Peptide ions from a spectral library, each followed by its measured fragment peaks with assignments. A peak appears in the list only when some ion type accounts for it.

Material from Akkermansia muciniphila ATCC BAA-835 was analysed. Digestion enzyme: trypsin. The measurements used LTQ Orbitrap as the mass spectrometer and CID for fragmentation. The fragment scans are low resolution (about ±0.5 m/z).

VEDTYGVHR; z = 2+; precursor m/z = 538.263
  175.06,814 [y1]
  201.09,918 [a2]
  229.13,2155 [b2]
  312.18,3152 [y2]
  343.94,918 [b3]
  366.72,487 [y6^2]
  411.34,1067 [y3]
  424.24,5342 [y7^2]
  445.34,898 [b4]
  468.30,5889 [y4]
  479.67,1598 [y8-H2O^2]
  488.71,3459 [y8^2]
  529.31,8765 [parent-H2O^2]
  590.03,1069 [b5-H2O]
  608.19,1267 [b5]
  631.51,3132 [y5]
  665.12,619 [b6]
  732.34,4529 [y6]
  829.41,847 [y7-H2O]
  847.38,10000 [y7]
  848.27,511 [y7 isotope]
  901.14,2357 [b8]
  976.38,901 [y8]
Reliability: very strong

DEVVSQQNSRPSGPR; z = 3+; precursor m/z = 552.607
  216.99,492 [a2]
  244.90,1935 [b2]
  343.88,1949 [b3]
  435.84,235 [y8^2]
  442.91,1550 [b4]
  444.04,102 [b4 isotope]
  471.20,895 [y13^3]
  499.71,735 [y9^2]
  513.24,348 [y5]
  572.16,421 [b10^2]
  607.51,7910 [y11^2]
  656.90,10000 [y12^2]
  658.22,272 [b6]
  706.51,4907 [y13^2]
Reliability: very strong